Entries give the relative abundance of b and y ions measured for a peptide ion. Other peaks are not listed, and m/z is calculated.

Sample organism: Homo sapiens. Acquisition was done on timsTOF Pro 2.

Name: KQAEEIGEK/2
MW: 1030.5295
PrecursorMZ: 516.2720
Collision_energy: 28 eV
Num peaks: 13
276.1554 819 y(2)
328.1979 210 b(3)
333.1768 225 y(3)
446.2609 353 y(4)
457.2405 729 b(4)
575.3035 398 y(5)
586.2831 571 b(5)
699.3672 338 b(6)
704.3461 481 y(6)
756.3887 75 b(7)
775.3832 999 y(7)
885.4312 383 b(8)
903.4418 526 y(8)

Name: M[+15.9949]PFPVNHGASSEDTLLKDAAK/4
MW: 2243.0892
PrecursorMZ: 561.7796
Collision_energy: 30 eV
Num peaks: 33
245.0954 102 b(2)
323.2001 258 y(6)++
379.7422 561 y(7)++
392.1638 242 b(3)
404.2140 495 y(4)
420.1971 221 b(7)++
430.2660 303 y(8)++
489.2166 205 b(4)
532.3090 393 y(5)
552.3008 340 y(10)++
571.2584 90 b(11)++
588.2850 279 b(5)
595.8168 340 y(11)++
635.7797 246 b(12)++
639.3328 377 y(12)++
645.3930 999 y(6)
674.8514 164 y(13)++
693.2932 303 b(13)++
702.3279 205 b(6)
703.3621 217 y(14)++
743.8170 311 b(14)++
758.4771 176 y(7)
771.8915 233 y(15)++
800.3590 274 b(15)++
828.9130 250 y(16)++
856.9011 274 b(16)++
859.5247 270 y(8)
878.4472 233 y(17)++
926.9736 430 y(18)++
974.5517 192 y(9)
1000.5078 160 y(19)++
1277.6583 98 y(12)
1599.7108 160 b(15)

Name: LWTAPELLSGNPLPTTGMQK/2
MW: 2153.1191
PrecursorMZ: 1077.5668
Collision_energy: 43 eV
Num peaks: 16
401.2183 541 b(3)
406.2119 708 y(3)
463.2333 375 y(4)
472.2554 999 b(4)
698.3508 260 b(6)
762.3815 468 y(7)
811.4349 749 b(7)
924.5189 635 b(8)
972.5183 520 y(9)
1068.5724 479 b(10)
1143.5826 552 y(11)
1182.6154 385 b(11)
1230.6147 364 y(12)
1343.6987 104 y(13)
1392.7522 114 b(13)
1682.8782 250 y(16)

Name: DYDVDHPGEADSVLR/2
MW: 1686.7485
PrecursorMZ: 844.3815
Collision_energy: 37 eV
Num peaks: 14
394.1245 383 b(3)
474.3035 999 y(4)
493.1929 336 b(4)
608.2198 747 b(5)
660.3675 439 y(6)
745.2787 541 b(6)
842.3315 588 b(7)
846.4316 999 y(8)
943.4843 906 y(9)
1080.5432 663 y(10)
1099.4327 336 b(10)
1195.5702 252 y(11)
1214.4596 598 b(11)
1400.5601 373 b(13)

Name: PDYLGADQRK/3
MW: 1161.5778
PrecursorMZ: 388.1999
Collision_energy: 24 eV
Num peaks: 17
213.0870 321 b(2)
273.6534 377 y(4)++
303.2139 353 y(2)
337.6826 361 y(6)++
376.1503 424 b(3)
394.2247 341 y(7)++
431.2725 690 y(3)
475.7563 500 y(8)++
489.2344 222 b(4)
533.2698 281 y(9)++
546.2559 642 b(5)
546.2994 567 y(4)
617.2930 234 b(6)
617.3365 341 y(5)
674.3580 999 y(6)
732.3199 210 b(7)
787.4421 456 y(7)

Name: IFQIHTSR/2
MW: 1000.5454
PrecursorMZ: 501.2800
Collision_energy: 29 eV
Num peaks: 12
261.1598 92 b(2)
262.1510 118 y(2)
363.1987 198 y(3)
389.2183 194 b(3)
500.2576 564 y(4)
502.3024 90 b(4)
613.3416 999 y(5)
639.3613 90 b(5)
740.4090 106 b(6)
741.4002 961 y(6)
827.4410 99 b(7)
888.4686 202 y(7)

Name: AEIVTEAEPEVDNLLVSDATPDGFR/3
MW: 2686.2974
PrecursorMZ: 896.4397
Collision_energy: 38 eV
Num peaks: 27
314.1711 52 b(3)
379.2088 78 y(3)
413.2395 395 b(4)
494.2358 333 y(4)
514.2872 219 b(5)
532.7540 354 y(10)++
589.2960 317 y(11)++
591.2885 827 y(5)
643.3297 385 b(6)
692.3362 364 y(6)
714.3668 390 b(7)
763.3734 645 y(7)
843.4094 931 b(8)
878.4003 759 y(8)
922.9549 380 y(17)++
940.4622 255 b(9)
965.4323 999 y(9)
987.4762 208 y(18)++
1022.9948 52 y(19)++
1064.5007 541 y(10)
1087.5160 427 y(20)++
1138.0399 375 y(21)++
1177.5848 114 y(11)
1283.6001 62 b(12)
1510.7272 114 b(14)
1519.7388 62 y(14)
1623.8112 104 b(15)

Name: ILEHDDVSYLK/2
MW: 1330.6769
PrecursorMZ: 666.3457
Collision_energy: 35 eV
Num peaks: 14
356.2180 255 b(3)
493.2769 247 b(4)
608.3038 276 b(5)
609.3607 302 y(5)
723.3308 187 b(6)
724.3876 47 y(6)
822.3992 208 b(7)
839.4146 196 y(7)
909.4312 366 b(8)
976.4734 999 y(8)
1072.4945 259 b(9)
1105.5160 349 y(9)
1185.5786 94 b(10)
1218.6001 315 y(10)

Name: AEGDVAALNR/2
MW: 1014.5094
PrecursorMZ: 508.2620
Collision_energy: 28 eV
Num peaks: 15
201.0870 46 b(2)
258.1085 34 b(3)
289.1619 96 y(2)
373.1354 170 b(4)
402.2459 125 y(3)
472.2038 77 b(5)
473.2831 415 y(4)
543.2409 57 b(6)
544.3202 745 y(5)
614.2780 25 b(7)
643.3886 371 y(6)
727.3621 15 b(8)
758.4155 192 y(7)
815.4370 999 y(8)
944.4796 20 y(9)

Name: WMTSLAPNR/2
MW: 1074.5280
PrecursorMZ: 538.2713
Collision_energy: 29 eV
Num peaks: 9
318.1271 255 b(2)
386.2146 111 y(3)
457.2518 472 y(4)
570.3358 272 y(5)
619.2908 128 b(5)
657.3679 716 y(6)
758.4155 999 y(7)
787.3807 122 b(7)
889.4560 216 y(8)

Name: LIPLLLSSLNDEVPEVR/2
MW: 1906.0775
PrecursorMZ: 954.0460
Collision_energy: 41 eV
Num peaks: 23
274.1874 425 y(2)
324.2282 255 b(3)
437.3122 631 b(4)
500.2827 999 y(4)
550.3963 298 b(5)
599.3511 432 y(5)
663.4803 559 b(6)
728.3937 333 y(6)
750.5124 262 b(7)
837.5444 290 b(8)
843.4207 432 y(7)
950.6285 340 b(9)
957.4636 241 y(8)
1070.5476 559 y(9)
1157.5797 163 y(10)
1179.6984 319 b(11)
1244.6117 220 y(11)
1308.7410 248 b(12)
1357.6958 170 y(12)
1407.8093 78 b(13)
1470.7799 156 y(13)
1504.8621 78 b(14)
1680.9166 71 y(15)

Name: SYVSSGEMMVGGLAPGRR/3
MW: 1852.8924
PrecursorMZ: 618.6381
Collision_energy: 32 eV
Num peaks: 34
243.1508 6 y(4)++
251.1026 115 b(2)
350.1711 36 b(3)
363.7221 7 y(7)++
388.2415 7 y(3)
392.2328 13 y(8)++
437.2031 11 b(4)
441.7670 25 y(9)++
485.2943 29 y(4)
507.2873 24 y(10)++
524.2351 6 b(5)
556.3314 12 y(5)
572.8076 83 y(11)++
581.2566 8 b(6)
637.3288 54 y(12)++
665.8395 169 y(13)++
669.4155 12 y(6)
709.3556 310 y(14)++
710.2991 1 b(7)
726.4370 19 y(7)
752.8716 999 y(15)++
783.4584 53 y(8)
802.4058 694 y(16)++
841.3397 6 b(8)
882.5268 9 y(9)
883.9374 19 y(17)++
972.3801 6 b(9)
1013.5673 5 y(10)
1128.4700 7 b(11)
1144.6078 7 y(11)
1298.5756 6 b(13)
1330.6719 3 y(13)
1417.7039 3 y(14)
1504.7358 3 y(15)

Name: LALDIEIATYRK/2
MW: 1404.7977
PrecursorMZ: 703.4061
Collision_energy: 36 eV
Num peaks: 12
413.2395 999 b(4)
567.3250 590 y(4)
638.3621 833 y(5)
655.3661 379 b(6)
751.4461 462 y(6)
768.4502 711 b(7)
839.4873 197 b(8)
880.4887 620 y(7)
993.5728 696 y(8)
1108.5997 628 y(9)
1221.6837 83 y(10)
1292.7208 318 y(11)

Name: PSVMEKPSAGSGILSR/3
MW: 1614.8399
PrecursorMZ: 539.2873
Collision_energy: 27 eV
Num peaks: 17
375.2350 277 y(3)
415.2010 860 b(4)
464.2339 572 b(9)++
472.7616 259 y(10)++
536.8091 445 y(11)++
601.3304 505 y(12)++
621.3134 644 b(13)++
632.3726 945 y(6)
666.8506 403 y(13)++
672.3385 289 b(6)
689.3940 289 y(7)
716.3848 409 y(14)++
759.9009 999 y(15)++
760.4312 530 y(8)
847.4632 879 y(9)
927.4604 277 b(9)
944.5160 403 y(10)